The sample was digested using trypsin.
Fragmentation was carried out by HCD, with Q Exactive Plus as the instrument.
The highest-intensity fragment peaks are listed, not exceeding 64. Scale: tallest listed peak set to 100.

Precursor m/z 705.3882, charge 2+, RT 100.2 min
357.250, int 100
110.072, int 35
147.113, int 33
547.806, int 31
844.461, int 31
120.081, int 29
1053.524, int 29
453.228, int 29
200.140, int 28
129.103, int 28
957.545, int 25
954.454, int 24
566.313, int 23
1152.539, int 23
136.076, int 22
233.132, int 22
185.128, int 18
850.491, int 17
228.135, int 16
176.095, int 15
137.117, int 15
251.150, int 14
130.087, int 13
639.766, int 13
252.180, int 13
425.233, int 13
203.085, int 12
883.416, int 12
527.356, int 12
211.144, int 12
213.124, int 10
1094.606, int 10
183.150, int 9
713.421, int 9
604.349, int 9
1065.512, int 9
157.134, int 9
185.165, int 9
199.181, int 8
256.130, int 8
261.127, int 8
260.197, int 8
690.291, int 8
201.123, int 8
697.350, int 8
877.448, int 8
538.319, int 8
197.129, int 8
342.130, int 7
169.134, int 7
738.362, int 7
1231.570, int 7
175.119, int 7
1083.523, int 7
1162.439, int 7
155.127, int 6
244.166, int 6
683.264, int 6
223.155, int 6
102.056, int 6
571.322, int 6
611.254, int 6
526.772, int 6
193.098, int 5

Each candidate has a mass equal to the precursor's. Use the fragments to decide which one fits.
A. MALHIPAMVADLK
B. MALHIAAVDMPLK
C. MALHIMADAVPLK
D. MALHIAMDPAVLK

Answer: C

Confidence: near certain
Matched peaks:
* 357.250 = y3
* 110.072 = Imm-H
* 147.113 = y1
* 547.806 = y10++
* 844.461 = y8
* 1053.524 = b10
* 453.228 = b4
* 129.103 = y1-H2O
* 957.545 = y9
* 954.454 = b9
* 566.313 = b5
* 185.128 = internal AL
* 251.150 = internal LH
* 130.087 = y1-NH3
* 425.233 = a4
* 203.085 = b2
* 883.416 = b8
* 527.356 = y5
* 211.144 = internal PL
* 1094.606 = y10
* 183.150 = internal PL-CO
* 713.421 = y7
* 604.349 = y11++
* 157.134 = internal AL-CO
* 260.197 = y2
* 697.350 = b6
* 538.319 = a5
* 197.129 = internal VP
* 169.134 = internal VP-CO
* 223.155 = internal LH-CO